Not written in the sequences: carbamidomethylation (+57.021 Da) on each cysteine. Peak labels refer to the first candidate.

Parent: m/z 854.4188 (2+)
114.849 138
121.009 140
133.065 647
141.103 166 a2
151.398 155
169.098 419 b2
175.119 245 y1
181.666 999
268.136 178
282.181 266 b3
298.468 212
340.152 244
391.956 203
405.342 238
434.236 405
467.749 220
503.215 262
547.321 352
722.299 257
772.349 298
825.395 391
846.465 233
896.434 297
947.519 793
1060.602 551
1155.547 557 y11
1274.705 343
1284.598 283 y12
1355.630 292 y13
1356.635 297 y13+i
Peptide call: PALAAEGAMASYALSER
Certainty: 0.99
PTMs: none
Formula: C73H118N20O25S
Calculated monoisotopic mass: 1706.8298 Da
Precursor error: -3.9 ppm
Share of listed intensity explained: 25%
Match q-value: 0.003
Source protein: Probable acyl-CoA dehydrogenase FadE25 (fadE25, P9WQG1)
Residues: 121-137
Measured neutral mass: 1706.823 Da

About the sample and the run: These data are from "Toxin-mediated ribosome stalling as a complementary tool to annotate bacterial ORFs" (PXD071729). Sample species: Mycobacterium tuberculosis H37Rv. The digesting enzyme was trypsin. Acquired on Orbitrap Eclipse.